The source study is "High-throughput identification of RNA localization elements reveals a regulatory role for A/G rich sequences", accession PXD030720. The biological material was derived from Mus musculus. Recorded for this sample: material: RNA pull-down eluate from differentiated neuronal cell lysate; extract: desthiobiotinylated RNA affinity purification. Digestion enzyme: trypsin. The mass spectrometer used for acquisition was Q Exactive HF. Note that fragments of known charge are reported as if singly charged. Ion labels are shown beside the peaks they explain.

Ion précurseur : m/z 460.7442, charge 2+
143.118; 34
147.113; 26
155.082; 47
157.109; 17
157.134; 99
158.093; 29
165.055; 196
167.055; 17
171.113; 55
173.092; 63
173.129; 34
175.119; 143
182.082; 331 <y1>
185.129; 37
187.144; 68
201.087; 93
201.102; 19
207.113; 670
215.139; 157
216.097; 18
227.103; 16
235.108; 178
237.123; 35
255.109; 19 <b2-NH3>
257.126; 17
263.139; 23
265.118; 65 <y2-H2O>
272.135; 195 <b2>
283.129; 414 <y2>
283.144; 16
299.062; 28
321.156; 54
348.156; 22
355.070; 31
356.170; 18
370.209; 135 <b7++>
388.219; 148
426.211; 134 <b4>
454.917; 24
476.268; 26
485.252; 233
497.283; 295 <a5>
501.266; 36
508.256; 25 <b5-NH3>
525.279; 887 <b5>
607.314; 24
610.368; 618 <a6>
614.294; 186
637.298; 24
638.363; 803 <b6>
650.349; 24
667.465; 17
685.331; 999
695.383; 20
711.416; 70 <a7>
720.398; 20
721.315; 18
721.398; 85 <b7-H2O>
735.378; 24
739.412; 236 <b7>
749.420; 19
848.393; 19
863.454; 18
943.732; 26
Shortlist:
  RDPGVITY, high
Modified residues: none
Chemical formula: C41H65N11O13
Calculated monoisotopic mass: 919.4763 Da
Precursor error: -2.7 ppm
Share of listed intensity explained: 51%
Source protein: Valine--tRNA ligase (Vars1, Q9Z1Q9)
Position in protein: 272-279
Precursor neutral mass: 919.474 Da
Cleavage: one end was not made by the enzyme
Order not shown by the fragments: R1-D2, P3-G4